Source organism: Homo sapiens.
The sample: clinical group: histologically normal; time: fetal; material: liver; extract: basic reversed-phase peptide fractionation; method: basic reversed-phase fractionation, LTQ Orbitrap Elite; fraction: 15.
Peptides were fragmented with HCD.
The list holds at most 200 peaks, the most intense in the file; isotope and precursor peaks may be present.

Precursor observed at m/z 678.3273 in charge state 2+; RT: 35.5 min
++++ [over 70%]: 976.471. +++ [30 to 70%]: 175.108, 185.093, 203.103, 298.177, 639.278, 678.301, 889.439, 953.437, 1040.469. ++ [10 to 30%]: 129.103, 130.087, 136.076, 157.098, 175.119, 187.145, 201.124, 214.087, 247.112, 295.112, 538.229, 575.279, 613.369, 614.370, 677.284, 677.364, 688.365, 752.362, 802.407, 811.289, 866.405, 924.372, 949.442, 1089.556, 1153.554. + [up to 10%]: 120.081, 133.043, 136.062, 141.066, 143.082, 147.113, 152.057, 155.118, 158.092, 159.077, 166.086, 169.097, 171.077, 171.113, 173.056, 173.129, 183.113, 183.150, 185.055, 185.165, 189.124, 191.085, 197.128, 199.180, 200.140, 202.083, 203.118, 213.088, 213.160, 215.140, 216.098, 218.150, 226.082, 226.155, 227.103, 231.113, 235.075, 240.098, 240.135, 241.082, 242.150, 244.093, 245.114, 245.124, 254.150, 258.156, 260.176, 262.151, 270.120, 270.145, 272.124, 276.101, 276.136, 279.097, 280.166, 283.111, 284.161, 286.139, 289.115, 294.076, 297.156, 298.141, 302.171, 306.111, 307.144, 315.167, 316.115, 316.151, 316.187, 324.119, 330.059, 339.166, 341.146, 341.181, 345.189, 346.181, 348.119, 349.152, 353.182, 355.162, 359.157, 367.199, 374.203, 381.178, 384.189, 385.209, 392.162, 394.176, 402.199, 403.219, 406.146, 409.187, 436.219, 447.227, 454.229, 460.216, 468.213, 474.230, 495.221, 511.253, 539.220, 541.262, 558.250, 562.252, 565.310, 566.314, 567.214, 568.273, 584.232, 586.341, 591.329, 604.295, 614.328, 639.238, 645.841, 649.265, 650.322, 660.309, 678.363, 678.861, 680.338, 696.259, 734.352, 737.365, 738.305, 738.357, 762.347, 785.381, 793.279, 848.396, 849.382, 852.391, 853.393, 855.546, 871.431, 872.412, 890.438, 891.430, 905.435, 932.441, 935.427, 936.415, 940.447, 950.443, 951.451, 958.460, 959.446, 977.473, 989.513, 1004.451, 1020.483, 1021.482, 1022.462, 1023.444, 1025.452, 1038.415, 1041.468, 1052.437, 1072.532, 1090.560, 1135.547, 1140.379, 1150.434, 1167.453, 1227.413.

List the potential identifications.
TTISSNLTEM[+15.9949]SR
P(correct): 99%

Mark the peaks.
- 175.119: y1
- 262.151: y2
- 409.187: y3
- 538.229: y4
- 639.278: y5
- 752.362: y6
- 866.405: y7
- 953.437: y8
- 1040.469: y9
- 1153.554: y10
- 203.103: b2
- 316.187: b3
- 403.219: b4
- 604.295: b6
- 158.092: y1-17
- 245.124: y2-17
- 345.189: y3-64
- 392.162: y3-17
- 474.230: y4-64
- 575.279: y5-64
- 688.365: y6-64
- 734.352: y6-18
- 802.407: y7-64
- 848.396: y7-18
- 849.382: y7-17
- 889.439: y8-64
- 935.427: y8-18
- 936.415: y8-17
- 468.213: y8-18(2+)
- 976.471: y9-64
- 1022.462: y9-18
- 1023.444: y9-17
- 1089.556: y10-64
- 1135.547: y10-18
- 568.273: y10-18(2+)
- 185.093: b2-18
- 298.177: b3-18
- 385.209: b4-18
- 175.108: a2
- 173.129: int IS-28
- 183.113: int IS-18
- 187.145: int TI-28
- 197.128: int TI-18
- 201.124: int IS
- 202.083: int SN
- 215.140: int TI
- 235.075: int M[+15.9949]S
- 284.161: int TIS-18
- 289.115: int SSN
- 297.156: int SNL-18
- 302.171: int TIS
- 315.167: int SNL
- 402.199: int ISSN
- 890.438: y8-64 M+1
- 977.473: y9-64 M+1
- 1041.468: y9 M+1
- 1090.560: y10-64 M+1

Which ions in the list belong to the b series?
b2, b3, b4 and b6.